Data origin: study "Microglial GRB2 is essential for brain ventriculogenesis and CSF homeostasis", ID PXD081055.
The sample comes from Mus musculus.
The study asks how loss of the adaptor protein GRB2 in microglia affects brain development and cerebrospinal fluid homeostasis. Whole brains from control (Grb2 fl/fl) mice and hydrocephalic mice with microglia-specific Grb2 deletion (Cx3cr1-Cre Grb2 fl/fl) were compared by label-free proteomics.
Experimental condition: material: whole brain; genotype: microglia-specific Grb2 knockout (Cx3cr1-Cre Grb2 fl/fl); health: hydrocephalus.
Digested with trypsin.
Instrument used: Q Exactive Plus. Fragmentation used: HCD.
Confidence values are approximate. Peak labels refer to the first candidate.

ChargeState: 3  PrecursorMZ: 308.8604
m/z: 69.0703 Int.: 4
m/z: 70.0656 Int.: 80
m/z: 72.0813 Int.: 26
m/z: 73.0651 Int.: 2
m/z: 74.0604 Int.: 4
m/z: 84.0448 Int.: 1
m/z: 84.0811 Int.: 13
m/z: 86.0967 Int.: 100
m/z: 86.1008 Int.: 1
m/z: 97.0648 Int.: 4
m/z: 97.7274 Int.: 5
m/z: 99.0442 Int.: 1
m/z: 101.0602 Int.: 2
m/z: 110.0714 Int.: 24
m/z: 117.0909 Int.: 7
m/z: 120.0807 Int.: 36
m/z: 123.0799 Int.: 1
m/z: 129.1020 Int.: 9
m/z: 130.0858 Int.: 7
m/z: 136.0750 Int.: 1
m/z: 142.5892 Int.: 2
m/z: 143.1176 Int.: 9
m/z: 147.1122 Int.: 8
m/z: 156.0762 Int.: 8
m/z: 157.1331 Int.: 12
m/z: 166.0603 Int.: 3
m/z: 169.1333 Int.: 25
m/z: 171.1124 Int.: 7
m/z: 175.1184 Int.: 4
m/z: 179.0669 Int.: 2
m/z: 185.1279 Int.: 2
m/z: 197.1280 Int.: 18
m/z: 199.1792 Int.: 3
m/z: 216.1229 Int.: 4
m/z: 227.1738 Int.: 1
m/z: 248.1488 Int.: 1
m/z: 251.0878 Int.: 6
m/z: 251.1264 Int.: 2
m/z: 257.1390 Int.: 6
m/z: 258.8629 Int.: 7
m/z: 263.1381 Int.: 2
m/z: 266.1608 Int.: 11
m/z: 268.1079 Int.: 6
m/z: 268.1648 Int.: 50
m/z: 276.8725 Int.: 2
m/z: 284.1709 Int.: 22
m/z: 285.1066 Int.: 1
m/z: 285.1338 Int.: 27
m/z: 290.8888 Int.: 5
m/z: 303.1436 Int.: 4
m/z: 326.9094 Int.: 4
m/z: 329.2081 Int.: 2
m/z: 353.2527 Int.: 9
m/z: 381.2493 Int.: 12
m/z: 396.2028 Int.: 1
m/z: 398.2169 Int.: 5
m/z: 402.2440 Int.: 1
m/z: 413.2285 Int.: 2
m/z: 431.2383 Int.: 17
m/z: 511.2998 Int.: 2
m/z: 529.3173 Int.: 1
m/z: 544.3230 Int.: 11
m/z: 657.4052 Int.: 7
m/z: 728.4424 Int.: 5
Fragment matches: imm. P 70.0656, imm. V 72.0813, y1++ 74.0604, imm. K-NH3 84.0811, imm. L/I 86.0967, imm. H 110.0714, imm. F 120.0807, y1-H2O+ 129.1020, y1-NH3+ 130.0858, y2++ 142.5892, internal VA-CO 143.1176, y1+ 147.1122, internal AL-CO 157.1331, a2+ 169.1333, internal VA 171.1124, internal AL 185.1279, b2+ 197.1280, internal LL-CO 199.1792, y3++ 216.1229, internal LL 227.1738, internal FH-CO 257.1390, y2-H2O+ 266.1608, b3+ 268.1648, y2+ 284.1709, internal FH 285.1338, y5++ 329.2081, a4+ 353.2527, b4+ 381.2493, internal LFH 398.2169, y3-H2O+ 413.2285, y3+ 431.2383, internal LLFH 511.2998, y4+ 544.3230, y5+ 657.4052, y6+ 728.4424
Peptide candidates:
1) PVALLFHK (confidence 99%)
Mods: none; Molecular formula: C46H73N11O9; Intensity explained: 86%; Cleavages seen: 6 of 7; Protein's organism: Mus musculus